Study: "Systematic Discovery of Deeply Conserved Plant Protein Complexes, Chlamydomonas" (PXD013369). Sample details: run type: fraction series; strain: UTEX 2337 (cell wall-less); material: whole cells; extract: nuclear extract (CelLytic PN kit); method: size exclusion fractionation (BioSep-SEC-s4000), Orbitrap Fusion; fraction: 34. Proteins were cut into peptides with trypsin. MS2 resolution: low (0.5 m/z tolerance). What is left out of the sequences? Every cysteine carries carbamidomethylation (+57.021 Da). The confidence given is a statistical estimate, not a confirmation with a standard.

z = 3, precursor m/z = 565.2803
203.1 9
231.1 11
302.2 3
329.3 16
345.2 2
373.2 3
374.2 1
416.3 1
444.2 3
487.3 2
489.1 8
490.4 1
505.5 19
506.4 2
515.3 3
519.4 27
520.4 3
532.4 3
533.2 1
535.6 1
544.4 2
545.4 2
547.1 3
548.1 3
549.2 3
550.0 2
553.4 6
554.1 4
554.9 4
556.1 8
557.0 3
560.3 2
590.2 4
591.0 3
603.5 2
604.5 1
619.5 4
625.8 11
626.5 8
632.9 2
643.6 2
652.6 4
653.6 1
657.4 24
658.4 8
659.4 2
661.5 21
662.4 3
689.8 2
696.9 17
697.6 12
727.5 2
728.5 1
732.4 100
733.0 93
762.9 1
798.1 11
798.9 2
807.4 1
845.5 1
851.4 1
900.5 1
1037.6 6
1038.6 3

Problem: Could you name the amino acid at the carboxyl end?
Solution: It is arginine (R).

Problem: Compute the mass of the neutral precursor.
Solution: 1692.819 Da, obtained as 3 × (m/z − 1.00728).

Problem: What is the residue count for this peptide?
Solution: It has 17 residues.

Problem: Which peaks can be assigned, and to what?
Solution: a(2) = 203.1, b(2) = 231.1, b(3) = 302.2, b(8) 2+ or y(6) 2+ = 329.3, a(4) = 345.2, b(4) = 373.2, b(5) = 444.2, b(6) = 515.3, y(9) 2+ or b(11) 2+ = 519.4, y(10) 2+ = 554.9, y(11) 2+ = 590.2, y(12) 2+ = 625.8, y(6) or b(8) = 657.4, y(13) 2+ = 661.5, y(14) 2+ = 696.9, y(15) 2+ = 732.4, y(16) 2+ = 798.1, b(10) = 851.4, y(8) = 900.5

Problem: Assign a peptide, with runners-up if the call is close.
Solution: VMAAAAAAHGWPAGAWR
Confidence: secure, 99%